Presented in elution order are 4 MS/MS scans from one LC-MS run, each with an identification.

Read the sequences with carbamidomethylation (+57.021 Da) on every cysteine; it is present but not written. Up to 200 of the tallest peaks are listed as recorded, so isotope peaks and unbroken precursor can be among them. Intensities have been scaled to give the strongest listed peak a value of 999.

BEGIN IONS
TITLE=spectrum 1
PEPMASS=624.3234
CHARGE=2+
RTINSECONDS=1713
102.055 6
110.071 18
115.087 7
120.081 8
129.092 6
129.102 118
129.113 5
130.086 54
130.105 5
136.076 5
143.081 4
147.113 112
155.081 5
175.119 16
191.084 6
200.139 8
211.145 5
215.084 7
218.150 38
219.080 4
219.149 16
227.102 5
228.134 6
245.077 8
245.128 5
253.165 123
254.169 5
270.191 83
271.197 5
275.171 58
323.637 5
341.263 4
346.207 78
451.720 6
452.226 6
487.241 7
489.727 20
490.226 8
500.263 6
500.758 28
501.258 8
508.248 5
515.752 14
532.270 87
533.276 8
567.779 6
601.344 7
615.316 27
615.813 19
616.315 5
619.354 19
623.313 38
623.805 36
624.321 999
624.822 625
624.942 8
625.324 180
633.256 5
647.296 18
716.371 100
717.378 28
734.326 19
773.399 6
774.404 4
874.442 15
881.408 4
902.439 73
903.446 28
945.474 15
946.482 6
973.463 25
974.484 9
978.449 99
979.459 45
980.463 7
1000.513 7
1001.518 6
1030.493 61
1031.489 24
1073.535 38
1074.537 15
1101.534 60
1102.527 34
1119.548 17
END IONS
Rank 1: LRPFSN[+0.9840]GEAGAK, 0.99
Calculated mass: 1246.6306 Da
Backbone bonds with an ion: 11 of 11
Assigned peaks: Imm-E = 102.055, Imm-F = 120.081, y1-H2O+ = 129.102, Imm-R = 129.113, y1-NH3+ = 130.086, y1-H2O+ 13C = 130.105, y1+ = 147.113, y2-H2O+ = 200.139, y2+ = 218.150, int PF = 245.128, b2-NH3+ = 253.165, b2-NH3+ 13C = 254.169, b2+ = 270.191, b2+ 13C = 271.197, y3+ = 275.171, y4+ = 346.207, b8++ = 451.720, b8++ 13C = 452.226, b9++ = 487.241, y10++ = 489.727, y10++ 13C = 490.226, b10++ = 515.752, y6+ = 532.270, y6+ 13C = 533.276, y11++ = 567.779, b5+ = 601.344, prec-H2O++ = 615.316, prec-H2O++ 13C = 615.813, prec-H2O++ 13C2 = 616.315, prec++ = 624.321, prec++ 13C = 624.822, prec++ 13C2 = 625.324, y7+ = 647.296, b6+ = 716.371, b6+ 13C = 717.378, y8+ = 734.326, b7+ = 773.399, b7+ 13C = 774.404, a8+ = 874.442, y9+ = 881.408, b8+ = 902.439, b8+ 13C = 903.446, a9+ = 945.474, a9+ 13C = 946.482, b9+ = 973.463, y10+ = 978.449, y10+ 13C = 979.459, y10+ 13C2 = 980.463, b10+ = 1030.493, b10+ 13C = 1031.489, a11+ = 1073.535, a11+ 13C = 1074.537, b11+ = 1101.534

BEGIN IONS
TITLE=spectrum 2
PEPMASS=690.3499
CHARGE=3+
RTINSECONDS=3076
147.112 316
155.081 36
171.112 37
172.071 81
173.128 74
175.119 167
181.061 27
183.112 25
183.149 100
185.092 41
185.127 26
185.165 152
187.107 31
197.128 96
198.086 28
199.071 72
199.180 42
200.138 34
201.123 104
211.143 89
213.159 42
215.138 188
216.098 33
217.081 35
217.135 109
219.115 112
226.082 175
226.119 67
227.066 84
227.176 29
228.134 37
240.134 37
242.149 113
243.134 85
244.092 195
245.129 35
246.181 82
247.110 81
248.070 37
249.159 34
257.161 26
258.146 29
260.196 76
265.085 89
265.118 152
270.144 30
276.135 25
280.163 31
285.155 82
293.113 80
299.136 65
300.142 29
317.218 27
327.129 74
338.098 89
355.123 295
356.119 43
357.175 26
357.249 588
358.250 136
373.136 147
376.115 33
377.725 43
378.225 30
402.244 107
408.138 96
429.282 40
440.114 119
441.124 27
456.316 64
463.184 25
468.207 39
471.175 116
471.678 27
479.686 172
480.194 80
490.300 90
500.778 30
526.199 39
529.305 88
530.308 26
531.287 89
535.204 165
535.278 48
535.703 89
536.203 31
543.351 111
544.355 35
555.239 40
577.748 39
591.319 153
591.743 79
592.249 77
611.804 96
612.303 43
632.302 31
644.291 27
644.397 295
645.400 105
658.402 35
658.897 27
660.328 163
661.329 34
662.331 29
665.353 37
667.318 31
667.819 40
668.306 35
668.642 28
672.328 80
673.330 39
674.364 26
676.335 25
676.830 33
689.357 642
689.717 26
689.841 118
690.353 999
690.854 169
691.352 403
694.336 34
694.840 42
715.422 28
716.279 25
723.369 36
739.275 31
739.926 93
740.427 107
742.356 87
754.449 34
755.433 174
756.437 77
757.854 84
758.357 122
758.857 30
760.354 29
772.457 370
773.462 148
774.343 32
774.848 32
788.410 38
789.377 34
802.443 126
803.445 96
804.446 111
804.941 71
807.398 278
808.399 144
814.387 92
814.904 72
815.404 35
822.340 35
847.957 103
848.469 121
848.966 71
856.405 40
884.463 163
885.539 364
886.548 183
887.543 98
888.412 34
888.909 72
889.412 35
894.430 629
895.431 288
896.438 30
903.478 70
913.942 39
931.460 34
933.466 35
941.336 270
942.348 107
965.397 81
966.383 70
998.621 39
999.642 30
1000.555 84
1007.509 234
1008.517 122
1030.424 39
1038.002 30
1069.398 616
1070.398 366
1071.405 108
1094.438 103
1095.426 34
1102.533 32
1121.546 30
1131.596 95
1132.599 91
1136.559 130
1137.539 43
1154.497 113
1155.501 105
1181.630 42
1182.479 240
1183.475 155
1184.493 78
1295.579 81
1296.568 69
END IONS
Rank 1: SCYRGDSDQILQTSVPIK isolated at M+2, 0.99
Calculated mass: 2066.0103 Da
Backbone bonds with an ion: 12 of 17
Assigned peaks: y1+ = 147.112, b2+ = 248.070, y2+ = 260.196, int DQI = 357.175, y3+ = 357.249, y3+ 13C = 358.250, y7-H2O++ = 377.725, y7-H2O++ 13C = 378.225, y4+ = 456.316, b8++ = 471.175, b8++ 13C = 471.678, b9-H2O++ = 526.199, b9++ = 535.204, b9++ 13C = 535.703, b9++ 13C2 = 536.203, y5+ = 543.351, y5+ 13C = 544.355, b10++ = 591.743, b10++ 13C = 592.249, y6+ = 644.397, y6+ 13C = 645.400, b6+ = 739.275, y7-H2O+ = 754.449, y7-NH3+ = 755.433, y7-NH3+ 13C = 756.437, y7+ = 772.457, y7+ 13C = 773.462, y8+ = 885.539, y8+ 13C = 886.548, b8+ = 941.336, b8+ 13C = 942.348, y9+ = 998.621, b9+ = 1069.398, b9+ 13C = 1070.398, b9+ 13C2 = 1071.405, b10+ = 1182.479, b10+ 13C = 1183.475, b11+ = 1295.579

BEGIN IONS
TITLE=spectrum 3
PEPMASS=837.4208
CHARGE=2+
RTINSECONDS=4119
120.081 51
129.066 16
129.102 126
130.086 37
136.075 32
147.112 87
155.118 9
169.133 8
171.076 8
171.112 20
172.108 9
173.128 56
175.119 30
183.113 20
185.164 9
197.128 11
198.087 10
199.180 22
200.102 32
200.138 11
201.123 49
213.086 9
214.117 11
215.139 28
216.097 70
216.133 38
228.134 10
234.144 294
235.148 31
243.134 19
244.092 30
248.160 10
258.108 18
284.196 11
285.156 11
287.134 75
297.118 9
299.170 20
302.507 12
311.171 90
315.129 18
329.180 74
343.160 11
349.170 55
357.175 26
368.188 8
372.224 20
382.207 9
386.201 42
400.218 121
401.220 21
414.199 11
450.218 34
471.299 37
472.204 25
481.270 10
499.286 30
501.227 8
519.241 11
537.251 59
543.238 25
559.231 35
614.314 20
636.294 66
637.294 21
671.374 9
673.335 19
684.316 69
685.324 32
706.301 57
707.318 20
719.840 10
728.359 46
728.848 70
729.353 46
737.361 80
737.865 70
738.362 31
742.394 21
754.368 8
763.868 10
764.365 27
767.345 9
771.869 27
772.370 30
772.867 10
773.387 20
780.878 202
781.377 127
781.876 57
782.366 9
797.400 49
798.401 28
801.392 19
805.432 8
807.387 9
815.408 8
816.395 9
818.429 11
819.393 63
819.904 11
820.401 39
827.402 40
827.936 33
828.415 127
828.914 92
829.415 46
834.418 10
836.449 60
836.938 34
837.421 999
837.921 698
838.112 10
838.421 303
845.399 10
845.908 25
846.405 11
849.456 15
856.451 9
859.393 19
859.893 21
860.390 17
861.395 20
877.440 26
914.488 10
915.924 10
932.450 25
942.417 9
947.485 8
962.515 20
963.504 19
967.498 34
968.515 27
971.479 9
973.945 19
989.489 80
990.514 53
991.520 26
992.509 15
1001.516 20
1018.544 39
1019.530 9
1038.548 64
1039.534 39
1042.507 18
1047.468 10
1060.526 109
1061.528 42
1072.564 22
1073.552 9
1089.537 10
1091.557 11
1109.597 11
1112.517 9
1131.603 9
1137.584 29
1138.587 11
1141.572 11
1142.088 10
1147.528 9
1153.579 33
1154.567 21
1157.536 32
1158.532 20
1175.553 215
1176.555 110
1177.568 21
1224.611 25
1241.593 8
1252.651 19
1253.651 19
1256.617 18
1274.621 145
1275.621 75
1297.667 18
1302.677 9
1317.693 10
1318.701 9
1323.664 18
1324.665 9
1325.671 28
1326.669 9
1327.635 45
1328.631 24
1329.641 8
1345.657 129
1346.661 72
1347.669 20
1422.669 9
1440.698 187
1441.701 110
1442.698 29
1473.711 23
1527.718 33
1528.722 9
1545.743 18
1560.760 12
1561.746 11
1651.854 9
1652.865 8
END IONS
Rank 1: ISQAVDAGIIFSTDSK with a sodium ion in place of a proton (+21.982 Da) (unlocalised), 0.90
Assigned peaks: Imm-F = 120.081, int AG = 129.066, y1-H2O+ = 129.102, y1-NH3+ = 130.086, y1+ = 147.112, int AV = 171.112, int QA-CO = 172.108, a2+ = 173.128, b2-H2O+ = 183.113, int SQ-H2O = 198.087, int QA = 200.102, b2+ = 201.123, int SQ = 216.097, y2-H2O+ = 216.133, y2+ = 234.144, y2+ 13C = 235.148, int GII = 284.196, int SQA = 287.134, int QAV = 299.170, b3-H2O+ = 311.171, b3+ = 329.180, y3+ = 349.170, a4+ = 372.224, b4-H2O+ = 382.207, int SQAV = 386.201, b4+ = 400.218, b4+ 13C = 401.220, y4+ = 450.218, b5-H2O+ = 481.270, b5+ = 499.286, y5-H2O+ = 519.241, y5+ = 537.251, b6+ = 636.294, b6+ 13C = 637.294, y13++ = 673.335, y6+ = 684.316, y6+ 13C = 685.324, y14-H2O++ = 728.359, y14-NH3++ = 728.848, y14-NH3++ 13C = 729.353, y14++ = 737.361, y14++ 13C = 737.865, y14++ 13C2 = 738.362, y15-H2O++ = 771.869, y15-NH3++ = 772.370, y15-NH3++ 13C = 772.867, y15++ = 780.878, y15++ 13C = 781.377, y15++ 13C2 = 781.876, y7+ = 797.400, y7+ 13C = 798.401, prec-H2O++ = 828.415, prec-H2O++ 13C = 828.914, prec-H2O++ 13C2 = 829.415, prec++ = 837.421, prec++ 13C = 837.921, prec++ 13C2 = 838.421, b9+ = 877.440, y9+ = 967.498, b10+ = 990.514, b10+ 13C = 991.520, y10+ = 1038.548, a11+ = 1109.597, b11+ = 1137.584, b11+ 13C = 1138.587, y11-H2O+ = 1157.536, y11-H2O+ 13C = 1158.532, y11+ = 1175.553, y11+ 13C = 1176.555, y11+ 13C2 = 1177.568, b12+ = 1224.611, y12-H2O+ = 1256.617, y12+ = 1274.621, y12+ 13C = 1275.621, a13+ = 1297.667, b13+ = 1325.671, b13+ 13C = 1326.669, y13-H2O+ = 1327.635, y13-H2O+ 13C = 1328.631, y13-H2O+ 13C2 = 1329.641, y13+ = 1345.657, y13+ 13C = 1346.661, y13+ 13C2 = 1347.669, b14-H2O+ = 1422.669, b14+ = 1440.698, b14+ 13C = 1441.701, b14+ 13C2 = 1442.698, y14+ = 1473.711, b15+ = 1527.718, b15+ 13C = 1528.722, y15+ = 1560.760

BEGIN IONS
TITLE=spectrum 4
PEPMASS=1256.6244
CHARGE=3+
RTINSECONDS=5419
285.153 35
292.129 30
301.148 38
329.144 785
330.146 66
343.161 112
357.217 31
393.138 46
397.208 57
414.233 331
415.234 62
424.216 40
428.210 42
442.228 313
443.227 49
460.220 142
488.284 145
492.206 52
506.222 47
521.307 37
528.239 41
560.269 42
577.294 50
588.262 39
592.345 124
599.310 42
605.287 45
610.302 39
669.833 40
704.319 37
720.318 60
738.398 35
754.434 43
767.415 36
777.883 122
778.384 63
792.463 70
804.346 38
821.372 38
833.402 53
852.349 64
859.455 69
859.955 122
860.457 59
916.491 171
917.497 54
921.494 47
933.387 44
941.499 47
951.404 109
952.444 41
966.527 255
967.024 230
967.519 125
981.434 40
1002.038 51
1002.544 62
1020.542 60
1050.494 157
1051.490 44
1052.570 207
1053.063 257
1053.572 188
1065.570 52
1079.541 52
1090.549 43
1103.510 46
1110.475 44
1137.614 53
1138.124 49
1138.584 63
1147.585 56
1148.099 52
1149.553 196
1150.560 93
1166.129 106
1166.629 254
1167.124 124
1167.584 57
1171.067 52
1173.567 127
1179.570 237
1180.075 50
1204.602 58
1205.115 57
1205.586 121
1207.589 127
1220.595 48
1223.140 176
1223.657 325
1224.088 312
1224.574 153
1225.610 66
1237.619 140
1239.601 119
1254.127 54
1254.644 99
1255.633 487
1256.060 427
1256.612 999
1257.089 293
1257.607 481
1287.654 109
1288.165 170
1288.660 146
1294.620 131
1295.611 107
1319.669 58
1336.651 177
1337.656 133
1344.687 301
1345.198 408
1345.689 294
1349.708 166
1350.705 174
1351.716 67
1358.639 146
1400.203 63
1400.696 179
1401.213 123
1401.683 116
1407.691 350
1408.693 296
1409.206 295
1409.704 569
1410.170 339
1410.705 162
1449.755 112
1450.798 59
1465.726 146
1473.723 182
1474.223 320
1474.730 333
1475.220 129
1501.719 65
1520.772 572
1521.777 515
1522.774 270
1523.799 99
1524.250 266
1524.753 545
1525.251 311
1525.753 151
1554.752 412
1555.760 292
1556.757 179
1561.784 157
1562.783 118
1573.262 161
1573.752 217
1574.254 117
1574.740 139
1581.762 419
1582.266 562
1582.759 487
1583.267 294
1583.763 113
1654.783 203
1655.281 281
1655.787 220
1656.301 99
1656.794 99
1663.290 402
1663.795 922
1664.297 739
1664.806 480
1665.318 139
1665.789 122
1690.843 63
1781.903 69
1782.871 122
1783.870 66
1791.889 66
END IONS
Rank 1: VDNIYDTEENENGGITATLRPDESIVESIANFLK isolated at M+1, 0.99
Calculated mass: 3765.8221 Da
Backbone bonds with an ion: 20 of 33
Assigned peaks: a3+ = 301.148, b3+ = 329.144, b3+ 13C = 330.146, int DNI = 343.161, a4+ = 414.233, a4+ 13C = 415.234, b4-H2O+ = 424.216, b4+ = 442.228, b4+ 13C = 443.227, int DNIY = 506.222, y4+ = 521.307, a5+ = 577.294, b5-NH3+ = 588.262, y5+ = 592.345, b5+ = 605.287, b6+ = 720.318, y7+ = 792.463, b7-NH3+ = 804.346, b7+ = 821.372, y15++ = 859.455, y15++ 13C = 859.955, y15++ 13C2 = 860.457, y8+ = 921.494, b8-NH3+ = 933.387, y17++ = 966.527, y17++ 13C = 967.024, y17++ 13C2 = 967.519, y18++ = 1002.038, y18++ 13C = 1002.544, y19++ = 1052.570, y19++ 13C = 1053.063, y19++ 13C2 = 1053.572, b20++ = 1103.510, y21++ = 1137.614, y21++ 13C = 1138.124, y22++ = 1166.129, y22++ 13C = 1166.629, y22++ 13C2 = 1167.124, y23++ = 1223.140, y24++ = 1287.654, y24++ 13C = 1288.165, y24++ 13C2 = 1288.660, y25++ = 1344.687, y25++ 13C = 1345.198, y25++ 13C2 = 1345.689, y12+ = 1349.708, y12+ 13C = 1350.705, y12+ 13C2 = 1351.716, y26-H2O++ = 1400.203, y26-NH3++ = 1400.696, y27++ = 1473.723, y27++ 13C = 1474.223, y27++ 13C2 = 1474.730, y27++ 13C3 = 1475.220, y28++ = 1524.250, y28++ 13C = 1524.753, y28++ 13C2 = 1525.251, y28++ 13C3 = 1525.753, y14+ = 1561.784, y14+ 13C = 1562.783, y29-NH3++ = 1573.262, y29-NH3++ 13C = 1573.752, y29-NH3++ 13C2 = 1574.254, y29++ = 1581.762, y29++ 13C = 1582.266, y29++ 13C2 = 1582.759, y29++ 13C3 = 1583.267, y30-NH3++ = 1654.783, y30-NH3++ 13C = 1655.281, y30-NH3++ 13C2 = 1655.787, y30-NH3++ 13C3 = 1656.301, y30++ = 1663.290, y30++ 13C = 1663.795, y30++ 13C2 = 1664.297, y30++ 13C3 = 1664.806

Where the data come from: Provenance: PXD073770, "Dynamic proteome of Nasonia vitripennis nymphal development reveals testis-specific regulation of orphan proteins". Organism(s): Nasonia vitripennis. Cleaved with trypsin. Instrument | Q Exactive HF.